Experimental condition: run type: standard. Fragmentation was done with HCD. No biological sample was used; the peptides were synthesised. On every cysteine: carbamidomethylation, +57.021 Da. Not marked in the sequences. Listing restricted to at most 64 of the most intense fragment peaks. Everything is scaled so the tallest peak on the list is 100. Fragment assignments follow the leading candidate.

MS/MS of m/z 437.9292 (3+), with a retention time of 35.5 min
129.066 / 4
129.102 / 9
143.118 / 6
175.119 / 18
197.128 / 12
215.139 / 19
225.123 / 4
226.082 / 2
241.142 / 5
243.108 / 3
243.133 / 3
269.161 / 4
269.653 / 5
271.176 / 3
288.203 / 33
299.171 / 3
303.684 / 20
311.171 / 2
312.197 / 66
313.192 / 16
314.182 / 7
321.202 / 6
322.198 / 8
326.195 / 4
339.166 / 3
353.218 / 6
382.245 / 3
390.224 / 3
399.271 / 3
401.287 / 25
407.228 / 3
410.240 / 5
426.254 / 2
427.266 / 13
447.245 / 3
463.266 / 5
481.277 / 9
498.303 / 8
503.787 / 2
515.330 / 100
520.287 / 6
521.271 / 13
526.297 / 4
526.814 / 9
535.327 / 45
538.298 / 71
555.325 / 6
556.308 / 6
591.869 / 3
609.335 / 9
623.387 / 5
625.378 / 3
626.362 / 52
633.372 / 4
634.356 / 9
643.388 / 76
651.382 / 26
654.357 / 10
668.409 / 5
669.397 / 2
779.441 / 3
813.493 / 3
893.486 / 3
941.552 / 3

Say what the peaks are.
[(175.12, "y1"), (288.20, "y2"), (401.29, "y3"), (515.33, "y4"), (643.39, "y5"), (322.20, "y5 2+"), (813.49, "y7"), (941.55, "y8"), (535.33, "y9 2+"), (591.87, "y10 2+"), (243.13, "b2"), (556.31, "b5"), (669.40, "b6"), (271.18, "y2-NH3"), (498.30, "y4-NH3"), (626.36, "y5-NH3"), (526.81, "y9-NH3 2+"), (225.12, "b2-H2O"), (353.22, "b3-H2O"), (481.28, "b4-H2O"), (241.14, "b4-H2O 2+"), (538.30, "b5-H2O"), (269.65, "b5-H2O 2+"), (651.38, "b6-H2O"), (326.20, "b6-H2O 2+"), (779.44, "b7-H2O"), (390.22, "b7-H2O 2+"), (893.49, "b8-H2O"), (447.25, "b8-H2O 2+"), (503.79, "b9-H2O 2+"), (215.14, "a2"), (243.11, "int QN"), (299.17, "int QGI"), (314.18, "int KQG"), (427.27, "int IKQG")]

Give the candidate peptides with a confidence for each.
EIKQGIQNLLR
Estimated confidence: 0.99
Close rivals: none

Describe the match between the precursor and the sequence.
By calculation the m/z is 437.9296, which means an error of -1.0 ppm.

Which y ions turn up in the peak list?
y1, y2, y3, y4, y5, y7, y8, y9 and y10.